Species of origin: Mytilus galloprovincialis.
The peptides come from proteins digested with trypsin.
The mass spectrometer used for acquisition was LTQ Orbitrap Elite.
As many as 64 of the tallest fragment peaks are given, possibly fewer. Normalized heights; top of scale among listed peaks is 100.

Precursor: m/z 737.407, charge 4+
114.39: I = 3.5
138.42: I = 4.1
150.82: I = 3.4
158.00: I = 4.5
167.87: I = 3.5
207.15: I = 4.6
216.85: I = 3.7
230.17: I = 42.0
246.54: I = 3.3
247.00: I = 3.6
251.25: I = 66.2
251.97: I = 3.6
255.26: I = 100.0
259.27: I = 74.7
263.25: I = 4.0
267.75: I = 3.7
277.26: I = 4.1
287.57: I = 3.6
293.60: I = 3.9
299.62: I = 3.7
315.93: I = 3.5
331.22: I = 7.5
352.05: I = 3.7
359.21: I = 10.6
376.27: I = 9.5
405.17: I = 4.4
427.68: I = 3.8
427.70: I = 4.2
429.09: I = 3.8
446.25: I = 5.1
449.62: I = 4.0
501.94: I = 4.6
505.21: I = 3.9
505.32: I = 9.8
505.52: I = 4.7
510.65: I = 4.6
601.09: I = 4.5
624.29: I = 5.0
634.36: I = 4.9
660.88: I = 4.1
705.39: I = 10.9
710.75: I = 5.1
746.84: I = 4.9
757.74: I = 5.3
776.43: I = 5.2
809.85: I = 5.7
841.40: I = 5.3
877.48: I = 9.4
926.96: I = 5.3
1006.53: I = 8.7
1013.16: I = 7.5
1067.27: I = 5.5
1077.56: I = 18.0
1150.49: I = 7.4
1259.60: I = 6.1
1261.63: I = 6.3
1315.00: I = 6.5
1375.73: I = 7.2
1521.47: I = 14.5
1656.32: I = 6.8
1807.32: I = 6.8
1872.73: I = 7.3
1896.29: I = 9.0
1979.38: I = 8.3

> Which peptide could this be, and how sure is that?
[TMT6plex]-ESPQK[TMT6plex]EEEPK[TMT6plex]AETAAEEK[TMT6plex] (99%)

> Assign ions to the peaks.
ion	m/z
cleaved tag	230.17
a1	331.22
b1	359.21
y1	376.27
b2	446.25
y2	505.32
y3	634.36
y4	705.39
y5	776.43
y6	877.48
y7	1006.53
y8	1077.56

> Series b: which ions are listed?
b1 and b2.

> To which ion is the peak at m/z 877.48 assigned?
At m/z 877.48 the ion is y6, which denotes the last 6 residues (TAAEEK), charge 1+.

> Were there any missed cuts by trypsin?
2; cleavage was missed after K5 and K10.